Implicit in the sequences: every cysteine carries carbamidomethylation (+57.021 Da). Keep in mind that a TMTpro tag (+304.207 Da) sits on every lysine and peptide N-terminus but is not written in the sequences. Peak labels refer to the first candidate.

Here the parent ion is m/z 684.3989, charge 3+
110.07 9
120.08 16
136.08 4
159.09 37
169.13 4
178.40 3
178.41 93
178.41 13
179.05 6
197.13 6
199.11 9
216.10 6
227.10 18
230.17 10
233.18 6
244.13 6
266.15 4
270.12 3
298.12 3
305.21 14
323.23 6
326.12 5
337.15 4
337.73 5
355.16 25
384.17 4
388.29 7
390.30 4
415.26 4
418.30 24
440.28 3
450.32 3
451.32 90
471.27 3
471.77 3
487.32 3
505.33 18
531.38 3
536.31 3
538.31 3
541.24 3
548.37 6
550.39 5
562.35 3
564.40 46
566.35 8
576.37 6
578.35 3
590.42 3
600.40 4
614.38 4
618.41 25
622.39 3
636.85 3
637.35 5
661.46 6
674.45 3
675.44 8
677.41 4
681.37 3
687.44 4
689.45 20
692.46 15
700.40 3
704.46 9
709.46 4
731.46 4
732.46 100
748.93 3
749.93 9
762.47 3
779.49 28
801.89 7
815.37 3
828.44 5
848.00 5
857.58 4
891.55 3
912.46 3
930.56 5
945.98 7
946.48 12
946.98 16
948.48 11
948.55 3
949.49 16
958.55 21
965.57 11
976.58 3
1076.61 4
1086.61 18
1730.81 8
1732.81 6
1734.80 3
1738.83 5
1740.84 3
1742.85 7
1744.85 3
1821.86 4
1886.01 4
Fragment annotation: imm(W) 159.09, internal-PE-28 199.11, internal-SQ 216.10, internal-PE 227.10, whole tag 305.21, internal-PEQ-18 337.15, internal-PEQ 355.16, a1 390.30, b1 418.30, y1 451.32, b2-18 487.32, b2 505.33, y6-18^2 538.31, internal-PEQW 541.24, y2 564.40, a3 590.42, b3-18 600.40, b3 618.41, y3-18 674.45, y3-17 675.44, y3 692.46, a4 704.46, b4 732.46, y4-17 762.47, y4 779.49, a6 930.56, y5-17 948.55, b6 958.55, y5 965.57, y6-17 1076.61, b7 1086.61
Best match: ISLNPEQWSQLK
Est. probability: 99%
Modified residues: only the fixed ones | Molecular formula: C81[13C]14H153N19[15N]4O26 | Precursor error: +2.0 ppm | Intensity explained: 54% | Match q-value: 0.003 | Observed mass: 2050.175 Da | Peptide ends: one end was not made by the enzyme | Order not fixed by the main ion series: P5-E6

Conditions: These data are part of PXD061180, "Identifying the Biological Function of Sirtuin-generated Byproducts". The sample was prepared from Homo sapiens. Recorded for this sample: strain: HCT116; material: cell lysate; extract: soluble fraction after 48-58 °C heat gradient; multiplexed treatments: water control, O-acetyl-ADP-ribose, ADP-ribose, nicotinamide, NAD, AMP (1 mM each). The digesting enzyme was trypsin. The instrument was Orbitrap Fusion Lumos, and the fragmentation method was HCD.